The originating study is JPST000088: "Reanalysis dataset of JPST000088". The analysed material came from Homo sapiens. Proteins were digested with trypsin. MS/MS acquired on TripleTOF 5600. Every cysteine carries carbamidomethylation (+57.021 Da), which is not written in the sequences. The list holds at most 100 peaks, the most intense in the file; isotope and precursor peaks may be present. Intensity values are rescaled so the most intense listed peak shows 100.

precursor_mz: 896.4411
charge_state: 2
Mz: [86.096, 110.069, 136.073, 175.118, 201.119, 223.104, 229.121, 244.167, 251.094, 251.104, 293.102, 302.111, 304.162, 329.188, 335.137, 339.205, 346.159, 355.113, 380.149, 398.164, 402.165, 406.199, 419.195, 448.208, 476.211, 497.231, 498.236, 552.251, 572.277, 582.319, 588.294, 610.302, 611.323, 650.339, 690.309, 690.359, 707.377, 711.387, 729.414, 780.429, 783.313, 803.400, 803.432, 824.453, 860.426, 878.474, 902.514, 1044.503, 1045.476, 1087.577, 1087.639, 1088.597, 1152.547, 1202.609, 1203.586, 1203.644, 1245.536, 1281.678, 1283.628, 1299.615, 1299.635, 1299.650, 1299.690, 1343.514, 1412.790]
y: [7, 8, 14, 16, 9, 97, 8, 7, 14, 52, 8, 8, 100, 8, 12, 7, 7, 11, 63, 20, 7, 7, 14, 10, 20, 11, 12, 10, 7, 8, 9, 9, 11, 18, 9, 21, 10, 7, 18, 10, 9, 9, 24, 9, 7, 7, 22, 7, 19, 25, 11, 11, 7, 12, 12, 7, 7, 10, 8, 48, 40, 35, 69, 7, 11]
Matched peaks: 175.118 (y1) | 304.162 (y2) | 1152.547 (y10) | 229.121 (b2) | 803.400 (b7) | 860.426 (b8) | 86.096 (immonium L/I)
Candidate sequences:
#1 DLSNLPYGDLTEIGER | 0.65